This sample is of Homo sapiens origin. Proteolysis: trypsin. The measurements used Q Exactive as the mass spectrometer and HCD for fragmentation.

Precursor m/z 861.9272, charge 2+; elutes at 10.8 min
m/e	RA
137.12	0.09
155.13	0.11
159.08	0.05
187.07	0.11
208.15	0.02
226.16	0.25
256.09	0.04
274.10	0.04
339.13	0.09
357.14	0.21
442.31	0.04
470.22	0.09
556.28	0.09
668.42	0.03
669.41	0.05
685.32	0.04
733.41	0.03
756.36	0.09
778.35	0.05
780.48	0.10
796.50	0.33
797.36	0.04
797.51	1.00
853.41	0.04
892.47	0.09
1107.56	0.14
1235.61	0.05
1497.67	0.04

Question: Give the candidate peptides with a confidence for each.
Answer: DASTLQSQK[+8.0142]AEGTGDAK[+8.0142]
Probability correct: 0.99

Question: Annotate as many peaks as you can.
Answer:
mz,ion
155.13,y1 +K[+8.0142]
226.16,y2 +A
556.28,y6
685.32,y7 +E
756.36,y8 +A
892.47,y9 +K[+8.0142]
1107.56,y11 +SQ
1235.61,y12 +Q
187.07,b2 +DA
274.10,b3 +S
1497.67,b15
137.12,y1-18
208.15,y2-18
256.09,b3-18
357.14,b4-18
470.22,b5-18
159.08,a2
853.41,precursor-17(2+)

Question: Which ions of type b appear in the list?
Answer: b2, b3 and b15.